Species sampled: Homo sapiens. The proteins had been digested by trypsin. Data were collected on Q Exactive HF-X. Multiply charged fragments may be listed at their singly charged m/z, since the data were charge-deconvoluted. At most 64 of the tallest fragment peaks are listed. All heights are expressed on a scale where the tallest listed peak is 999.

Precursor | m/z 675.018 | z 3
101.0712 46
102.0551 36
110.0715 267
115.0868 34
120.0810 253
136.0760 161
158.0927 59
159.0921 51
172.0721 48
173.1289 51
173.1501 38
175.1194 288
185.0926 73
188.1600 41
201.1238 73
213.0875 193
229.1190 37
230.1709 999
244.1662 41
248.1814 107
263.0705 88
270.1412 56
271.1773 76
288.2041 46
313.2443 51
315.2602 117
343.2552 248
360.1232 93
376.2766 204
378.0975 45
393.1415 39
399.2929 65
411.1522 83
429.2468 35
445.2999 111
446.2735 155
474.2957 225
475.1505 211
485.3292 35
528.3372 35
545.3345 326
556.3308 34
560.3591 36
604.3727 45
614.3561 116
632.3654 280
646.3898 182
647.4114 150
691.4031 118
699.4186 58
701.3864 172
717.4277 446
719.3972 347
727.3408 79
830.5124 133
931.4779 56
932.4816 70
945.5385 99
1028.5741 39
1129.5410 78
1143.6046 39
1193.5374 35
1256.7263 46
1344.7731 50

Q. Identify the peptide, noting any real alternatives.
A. (tmt)-IMASSPDM(ox)DLATVSALR - confident, 99%

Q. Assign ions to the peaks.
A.
* 158.0927 = y1-NH3
* 173.1289 = internal-TV-CO
* 175.1194 = y1
* 185.0926 = internal-SP
* 201.1238 = internal-TV
* 213.0875 = internal-PD
* 229.1190 = internal-DL
* 230.1709 = whole tag
* 263.0705 = internal-DM(ox)
* 271.1773 = y2-NH3
* 288.2041 = y2
* 315.2602 = a1
* 343.2552 = b1
* 360.1232 = internal-PDM(ox)
* 378.0975 = internal-DM(ox)D
* 429.2468 = y4-NH3
* 446.2735 = y4
* 474.2957 = b2
* 475.1505 = internal-PDM(ox)D
* 545.3345 = b3
* 604.3727 = a4
* 614.3561 = b4-H2O
* 632.3654 = b4
* 646.3898 = y6
* 691.4031 = a5
* 699.4186 = y7-H2O
* 701.3864 = b5-H2O
* 717.4277 = y7
* 719.3972 = b5
* 830.5124 = y8
* 931.4779 = b7
* 945.5385 = y9
* 1028.5741 = y10-CH4SO
* 1129.5410 = b9-CH4SO
* 1143.6046 = y11-CH4SO
* 1193.5374 = b9

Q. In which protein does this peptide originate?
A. Pyrroline-5-carboxylate reductase 1, mitochondrial (PYCR1, P32322), residues 30 to 46.

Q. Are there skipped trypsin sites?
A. No site was missed.

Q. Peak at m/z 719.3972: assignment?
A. That's b5 at m/z 719.3972, in other words the first 5 residues (IMASS), charge 1+.